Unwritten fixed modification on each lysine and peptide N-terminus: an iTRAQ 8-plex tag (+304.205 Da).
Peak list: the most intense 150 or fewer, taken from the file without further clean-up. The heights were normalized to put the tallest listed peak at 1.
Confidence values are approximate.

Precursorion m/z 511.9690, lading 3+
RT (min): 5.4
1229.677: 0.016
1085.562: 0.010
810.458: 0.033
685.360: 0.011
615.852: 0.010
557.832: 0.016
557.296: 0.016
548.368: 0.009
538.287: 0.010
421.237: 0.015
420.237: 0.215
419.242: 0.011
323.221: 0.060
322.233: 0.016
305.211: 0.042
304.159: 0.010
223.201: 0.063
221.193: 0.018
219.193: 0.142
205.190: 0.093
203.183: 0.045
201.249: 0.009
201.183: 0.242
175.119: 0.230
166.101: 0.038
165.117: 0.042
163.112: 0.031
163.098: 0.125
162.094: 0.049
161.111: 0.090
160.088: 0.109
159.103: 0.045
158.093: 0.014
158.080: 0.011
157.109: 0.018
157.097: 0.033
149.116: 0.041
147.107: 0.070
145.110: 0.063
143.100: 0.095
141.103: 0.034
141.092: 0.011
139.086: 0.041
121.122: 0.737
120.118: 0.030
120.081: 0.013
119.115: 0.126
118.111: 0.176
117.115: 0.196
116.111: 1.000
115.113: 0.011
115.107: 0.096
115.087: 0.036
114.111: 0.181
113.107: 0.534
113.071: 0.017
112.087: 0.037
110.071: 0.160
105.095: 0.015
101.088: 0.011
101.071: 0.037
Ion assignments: 116.111 is tag reporter, 121.122 is tag reporter, 113.107 is tag reporter, 175.119 is y1, 420.237 is b1, 117.115 is tag reporter, 114.111 is tag reporter, 118.111 is tag reporter, 110.071 is imm(H), 119.115 is tag reporter, 115.107 is tag reporter, 305.211 is tag ion, 112.087 is imm(R-NH3), 101.071 is imm(Q), 120.118 is tag reporter, 557.296 is b2, 557.832 is y6^2, 421.237 is b1+i, 158.093 is y1-NH3, 685.360 is b3, 115.113 is tag reporter, 304.159 is y2
Rank 1: DHQKLER (confidence 98%)
Modifications: only the fixed ones
Calculated monoisotopic mass: 1532.8884 Da
Explained intensity: 68%
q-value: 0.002
Neutral mass: 1532.885 Da
Stretches of unproven order: K4-L5

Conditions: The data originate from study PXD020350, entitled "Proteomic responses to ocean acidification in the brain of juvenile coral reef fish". Species: Acanthochromis polyacanthus. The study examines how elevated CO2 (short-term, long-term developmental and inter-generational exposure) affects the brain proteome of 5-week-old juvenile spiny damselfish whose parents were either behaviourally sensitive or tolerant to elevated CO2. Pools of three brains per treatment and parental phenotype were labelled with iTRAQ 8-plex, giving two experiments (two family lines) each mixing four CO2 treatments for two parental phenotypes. The digesting enzyme was trypsin. Instrument = Q Exactive HF.